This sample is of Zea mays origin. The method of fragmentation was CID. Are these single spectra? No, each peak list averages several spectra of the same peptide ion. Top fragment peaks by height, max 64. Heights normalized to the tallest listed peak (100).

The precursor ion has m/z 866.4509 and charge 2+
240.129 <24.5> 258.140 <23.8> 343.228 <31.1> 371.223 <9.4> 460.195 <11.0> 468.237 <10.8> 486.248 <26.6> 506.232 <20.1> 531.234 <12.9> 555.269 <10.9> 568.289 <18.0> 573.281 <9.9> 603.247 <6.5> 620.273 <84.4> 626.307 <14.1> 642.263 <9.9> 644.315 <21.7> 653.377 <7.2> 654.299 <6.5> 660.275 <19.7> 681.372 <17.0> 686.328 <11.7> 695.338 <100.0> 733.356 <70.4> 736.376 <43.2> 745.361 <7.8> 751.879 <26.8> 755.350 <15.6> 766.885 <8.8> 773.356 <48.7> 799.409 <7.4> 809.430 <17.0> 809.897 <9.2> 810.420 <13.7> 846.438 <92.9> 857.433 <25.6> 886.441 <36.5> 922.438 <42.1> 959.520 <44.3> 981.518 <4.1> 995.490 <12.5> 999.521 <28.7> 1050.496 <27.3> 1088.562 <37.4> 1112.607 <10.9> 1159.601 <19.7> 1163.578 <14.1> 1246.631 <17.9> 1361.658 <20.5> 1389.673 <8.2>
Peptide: LSGIDSAEILINC[+57.0215]AQK
Probability: 99%
Mods: carbamidomethylation on C13
Molecular formula: C73H126N20O26S
Matched intensity: 64%
Bond coverage: 11 of 15
Protein match: Polyamine oxidase 1 (MPAO1, O64411)
Location: 473-488
Protein's organism: Zea mays
Annotation: b3-H2O = 240.129, b3 = 258.140, a4 = 343.228, b4 = 371.223, b5-H2O = 468.237, b5 = 486.248, y4 = 506.232, b6-H2O = 555.269, b6 = 573.281, y5-NH3 = 603.247, y5 = 620.273, b7-H2O = 626.307, b7 = 644.315, y6 = 733.356, a8 = 745.361, b8-H2O = 755.350, b8 = 773.356, y15++ = 809.897, y7 = 846.438, parent-H2O++ = 857.433, b9 = 886.441, y8 = 959.520, b10-H2O = 981.518, b10 = 999.521, y9 = 1088.562, b11 = 1112.607, y10 = 1159.601, y11 = 1246.631, y12 = 1361.658